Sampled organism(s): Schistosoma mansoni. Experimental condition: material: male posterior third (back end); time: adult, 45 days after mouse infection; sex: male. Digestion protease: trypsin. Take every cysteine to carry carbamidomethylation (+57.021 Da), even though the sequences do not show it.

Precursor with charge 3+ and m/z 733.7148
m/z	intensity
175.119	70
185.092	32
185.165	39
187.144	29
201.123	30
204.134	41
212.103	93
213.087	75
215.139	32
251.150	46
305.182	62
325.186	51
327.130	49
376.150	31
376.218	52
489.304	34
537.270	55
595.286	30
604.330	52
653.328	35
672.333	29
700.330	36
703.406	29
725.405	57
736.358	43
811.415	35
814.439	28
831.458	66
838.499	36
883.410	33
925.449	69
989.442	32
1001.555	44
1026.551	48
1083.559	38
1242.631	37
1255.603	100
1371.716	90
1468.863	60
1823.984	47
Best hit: YPDPNIKPNDTIQVDIATGK
Posterior probability: 99%
Modifications: none; Mass error: +0.3 ppm; Bond coverage: 10 of 19; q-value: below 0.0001; Precursor neutral mass: 2198.123 Da
Fragment annotation: 204.134 y2, 305.182 y3, 325.186 int(PNI), 327.130 int(DPN), 376.150 b3, 376.218 y4, 489.304 y5, 537.270 int(PDPNI), 604.330 y6, 672.333 a6, 700.330 b6, 831.458 y8, 1255.603 b11, 1371.716 y13, 1823.984 y17